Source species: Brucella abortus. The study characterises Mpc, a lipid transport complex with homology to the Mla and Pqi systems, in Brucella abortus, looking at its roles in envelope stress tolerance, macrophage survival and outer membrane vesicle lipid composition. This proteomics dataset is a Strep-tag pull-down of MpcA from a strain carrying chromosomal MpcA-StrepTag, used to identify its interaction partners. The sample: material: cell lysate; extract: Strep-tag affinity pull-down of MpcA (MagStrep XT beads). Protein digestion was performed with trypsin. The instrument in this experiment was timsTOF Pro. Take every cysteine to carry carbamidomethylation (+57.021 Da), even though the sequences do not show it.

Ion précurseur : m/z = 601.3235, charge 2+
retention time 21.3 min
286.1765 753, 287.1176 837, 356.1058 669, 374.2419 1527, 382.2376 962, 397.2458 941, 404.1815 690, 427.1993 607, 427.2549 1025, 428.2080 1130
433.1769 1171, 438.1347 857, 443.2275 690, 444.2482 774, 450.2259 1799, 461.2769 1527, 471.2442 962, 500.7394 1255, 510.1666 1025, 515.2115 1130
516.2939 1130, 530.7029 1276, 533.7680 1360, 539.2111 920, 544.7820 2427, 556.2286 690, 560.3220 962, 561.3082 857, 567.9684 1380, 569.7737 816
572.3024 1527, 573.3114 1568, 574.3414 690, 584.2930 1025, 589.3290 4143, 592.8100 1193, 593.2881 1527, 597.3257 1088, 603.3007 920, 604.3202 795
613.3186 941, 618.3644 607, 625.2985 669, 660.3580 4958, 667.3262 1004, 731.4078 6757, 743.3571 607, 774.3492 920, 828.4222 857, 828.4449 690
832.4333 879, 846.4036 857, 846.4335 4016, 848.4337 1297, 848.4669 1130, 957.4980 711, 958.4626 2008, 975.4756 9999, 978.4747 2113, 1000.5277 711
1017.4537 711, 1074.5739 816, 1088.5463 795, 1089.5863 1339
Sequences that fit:
* IIEDAAQSIGGK	high, 99%
Modifications: none
Elemental formula: C51H88N14O19
Error: -2.1 ppm
Bonds covered: 8 of 11
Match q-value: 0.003
Species: Brucella abortus
Cleavage: one end was not made by the enzyme
Marked peaks: 374.2419 = y4 | 461.2769 = y5 | 589.3290 = y6 | 660.3580 = y7 | 731.4078 = y8 | 846.4335 = y9 | 975.4756 = y10 | 1088.5463 = y11 | 544.7820 = y11^2+ | 471.2442 = b4 | 613.3186 = b6 | 828.4222 = b8 | 444.2482 = y5-17 | 572.3024 = y6-17 | 958.4626 = y10-17 | 592.8100 = p-17^2+